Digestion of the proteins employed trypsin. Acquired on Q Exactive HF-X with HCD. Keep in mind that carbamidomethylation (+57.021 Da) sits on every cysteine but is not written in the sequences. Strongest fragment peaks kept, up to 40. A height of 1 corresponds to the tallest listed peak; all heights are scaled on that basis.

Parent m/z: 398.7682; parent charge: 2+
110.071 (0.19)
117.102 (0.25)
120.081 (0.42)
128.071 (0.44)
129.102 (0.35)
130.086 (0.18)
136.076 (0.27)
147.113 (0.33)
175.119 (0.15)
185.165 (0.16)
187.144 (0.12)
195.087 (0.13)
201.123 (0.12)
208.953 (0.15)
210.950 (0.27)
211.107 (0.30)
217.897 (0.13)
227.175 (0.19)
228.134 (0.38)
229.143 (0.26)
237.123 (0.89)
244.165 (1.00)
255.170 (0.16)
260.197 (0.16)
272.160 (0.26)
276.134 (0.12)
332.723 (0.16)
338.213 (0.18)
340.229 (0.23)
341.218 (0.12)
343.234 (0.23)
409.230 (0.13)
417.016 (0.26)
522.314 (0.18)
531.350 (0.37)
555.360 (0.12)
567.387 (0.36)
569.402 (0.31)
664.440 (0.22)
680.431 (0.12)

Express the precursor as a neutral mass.
Mass (neutral) 795.522 Da, computed as (m/z − 1.00728) × 2.

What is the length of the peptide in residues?
Peptide length = 7 residues.

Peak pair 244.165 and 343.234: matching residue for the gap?
With a residue mass of 99.068, valine (V) matches the gap of 99.069.

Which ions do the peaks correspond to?
147.113: y1 | 244.165: y2 | 343.234: y3 | 569.402: y5 | 228.134: b2 | 341.218: b3 | 129.102: y1-H2O | 130.086: y1-NH3 | 680.431: y6-NH3 | 211.107: b2-NH3

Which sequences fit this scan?
VQIIVPK [99%]

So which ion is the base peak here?
The ion observed at m/z 244.165 is y2. It represents the last 2 residues (PK), charge 1+.